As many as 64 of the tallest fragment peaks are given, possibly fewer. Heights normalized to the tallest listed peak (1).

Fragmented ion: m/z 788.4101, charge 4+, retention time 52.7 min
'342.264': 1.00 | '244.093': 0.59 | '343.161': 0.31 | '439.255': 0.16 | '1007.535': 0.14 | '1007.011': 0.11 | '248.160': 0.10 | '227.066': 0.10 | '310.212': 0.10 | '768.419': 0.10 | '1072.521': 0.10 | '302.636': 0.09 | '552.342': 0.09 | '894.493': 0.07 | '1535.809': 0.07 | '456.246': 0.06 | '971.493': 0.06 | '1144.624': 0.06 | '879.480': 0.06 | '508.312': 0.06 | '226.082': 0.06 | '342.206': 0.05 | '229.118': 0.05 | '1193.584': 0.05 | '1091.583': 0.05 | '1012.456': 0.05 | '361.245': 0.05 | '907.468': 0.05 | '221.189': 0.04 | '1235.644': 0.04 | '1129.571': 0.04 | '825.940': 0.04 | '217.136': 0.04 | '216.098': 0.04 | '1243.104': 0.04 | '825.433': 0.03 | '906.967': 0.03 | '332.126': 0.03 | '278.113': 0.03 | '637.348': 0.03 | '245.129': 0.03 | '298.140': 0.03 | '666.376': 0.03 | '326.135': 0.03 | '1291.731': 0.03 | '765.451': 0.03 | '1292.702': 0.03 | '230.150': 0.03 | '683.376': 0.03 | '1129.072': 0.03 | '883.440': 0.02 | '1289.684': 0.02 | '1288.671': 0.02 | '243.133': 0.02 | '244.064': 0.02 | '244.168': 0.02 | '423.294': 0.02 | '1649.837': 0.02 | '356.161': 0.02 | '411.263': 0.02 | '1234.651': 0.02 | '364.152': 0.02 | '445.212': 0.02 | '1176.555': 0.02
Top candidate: DQVLPIVELMAEYNPFFHKLEEFLTK (confidence 99%)
Modified residues: none | Molecular formula: C149H224N32O41S | Bond coverage: 18 of 25 | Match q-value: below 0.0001 | Protein: Ankyrin repeat domain containing protein (EmuJ_000151300, A0A087VZT6) | Species: Echinococcus multilocularis
Fragment annotation: y2 (248.160); y3 (361.245); y4 (508.312); y5 (637.348); y7 (879.480); y9 (1144.624); y12 (1535.809); y12++ (768.419); y13 (1649.837); y13++ (825.433); y14++ (906.967); y15++ (971.493); y16++ (1007.011); y18++ (1129.072); y19++ (1193.584); y20++ (1243.104); b2 (244.093); b3 (343.161); b4 (456.246); b6 (666.376); b7 (765.451); b8 (894.493); b18++ (1072.521); y2-H2O (230.150); b2-H2O (226.082); b2-NH3 (227.066); b3-NH3 (326.135); a2 (216.098); internal-LM-CO (217.136); internal-VE (229.118); internal-EL (243.133); internal-LM (245.129); internal-YN (278.113); internal-VLP (310.212); internal-MAE (332.126); internal-AEY (364.152); internal-VLPI (423.294); internal-PIVE (439.255); internal-ELMA (445.212); internal-PIVEL (552.342); internal-PIVELM (683.376); y13++ 13C (825.940); y14++ 13C (907.468); y18++ 13C (1129.571)

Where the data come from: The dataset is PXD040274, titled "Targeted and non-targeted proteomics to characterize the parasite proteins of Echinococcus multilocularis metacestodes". The sample under study is from Echinococcus multilocularis. Experimental condition: material: metacestode vesicle tissue; method: nanoLC C18, Q Exactive, data-dependent label-free. The proteins had been digested by trypsin. Note that fragmentation was by HCD.